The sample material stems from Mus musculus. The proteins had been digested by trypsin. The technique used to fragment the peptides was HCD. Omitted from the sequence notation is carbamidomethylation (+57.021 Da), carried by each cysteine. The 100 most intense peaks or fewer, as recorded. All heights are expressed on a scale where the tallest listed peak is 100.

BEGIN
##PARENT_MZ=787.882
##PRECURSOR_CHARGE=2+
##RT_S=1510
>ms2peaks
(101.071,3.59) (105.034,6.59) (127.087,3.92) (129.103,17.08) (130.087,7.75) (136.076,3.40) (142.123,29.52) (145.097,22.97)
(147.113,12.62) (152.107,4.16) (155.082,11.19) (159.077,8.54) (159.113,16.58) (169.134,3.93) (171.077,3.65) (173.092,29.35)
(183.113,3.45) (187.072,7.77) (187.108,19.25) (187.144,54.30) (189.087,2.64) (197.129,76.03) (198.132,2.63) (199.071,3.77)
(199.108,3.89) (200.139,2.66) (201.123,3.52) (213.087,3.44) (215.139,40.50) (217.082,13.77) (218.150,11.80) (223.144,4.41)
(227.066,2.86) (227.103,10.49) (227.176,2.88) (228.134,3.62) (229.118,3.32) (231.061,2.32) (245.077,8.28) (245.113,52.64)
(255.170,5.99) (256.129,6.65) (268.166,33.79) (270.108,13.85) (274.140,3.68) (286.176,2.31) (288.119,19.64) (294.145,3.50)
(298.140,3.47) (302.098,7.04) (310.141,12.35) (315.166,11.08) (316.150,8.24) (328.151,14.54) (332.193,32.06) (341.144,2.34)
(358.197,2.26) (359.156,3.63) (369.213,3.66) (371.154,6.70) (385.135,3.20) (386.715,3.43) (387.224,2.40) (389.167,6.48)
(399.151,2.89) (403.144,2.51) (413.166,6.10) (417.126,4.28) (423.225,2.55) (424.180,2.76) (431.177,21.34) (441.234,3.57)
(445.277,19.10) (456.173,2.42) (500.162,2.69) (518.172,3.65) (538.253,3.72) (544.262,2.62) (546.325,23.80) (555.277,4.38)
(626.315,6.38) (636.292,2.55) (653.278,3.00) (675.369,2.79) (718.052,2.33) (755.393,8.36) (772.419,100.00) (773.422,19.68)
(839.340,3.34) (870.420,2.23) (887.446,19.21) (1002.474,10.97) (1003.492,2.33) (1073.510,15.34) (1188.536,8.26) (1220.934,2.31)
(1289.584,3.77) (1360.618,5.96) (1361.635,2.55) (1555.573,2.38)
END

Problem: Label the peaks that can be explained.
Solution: 147.113: y1 +K, 218.150: y2 +A, 332.193: y3 +N, 445.277: y4 +L, 546.325: y5 +T, 675.369: y6 +E, 772.419: y7 +P, 386.715: y7^2, 887.446: y8 +D, 1002.474: y9 +D, 1073.510: y10 +A, 1188.536: y11 +D, 1289.584: y12 +T, 1360.618: y13 +A, 215.139: b2 +IT, 286.176: b3 +A, 387.224: b4 +T, 129.103: y1-H2O, 130.087: y1-NH3, 200.139: y2-H2O, 201.123: y2-NH3, 315.166: y3-NH3, 755.393: y7-NH3, 870.420: y8-NH3, 636.292: y12-H2O^2, 197.129: b2-H2O, 268.166: b3-H2O, 369.213: b4-H2O, 555.277: b6-H2O, 187.144: a2, 145.097: internal-TA-CO, 155.082: internal-TA-H2O, 159.077: internal-DA-CO, 173.092: internal-TA, 187.072: internal-DA, 189.087: internal-TD-CO, 199.071: internal-TD-H2O, 199.108: internal-PE-CO, 213.087: internal-DP, 217.082: internal-TD, 227.103: internal-PE, 228.134: internal-LN, 231.061: internal-DD, 256.129: internal-TAT-H2O, 270.108: internal-ATD-H2O, 274.140: internal-TAT, 288.119: internal-ATD, 302.098: internal-DAD, 310.141: internal-PET-H2O, 328.151: internal-PET, 359.156: internal-ATDA, 389.167: internal-TATD, 399.151: internal-ADDP, 403.144: internal-TDAD, 417.126: internal-DADD, 441.234: internal-PETL, 626.315: internal-PETLNA, 198.132: b2-H2O M+1, 773.422: y7 M+1

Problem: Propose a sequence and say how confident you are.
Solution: ITATDADDPETLNAK (firm)

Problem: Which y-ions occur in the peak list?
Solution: y1, y2, y3, y4, y5, y6, y7, y8, y9, y10, y11, y12 and y13.

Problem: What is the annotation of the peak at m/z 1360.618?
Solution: The peak at m/z 1360.618 is y13: the last 13 residues (ATDADDPETLNAK), charge 1+.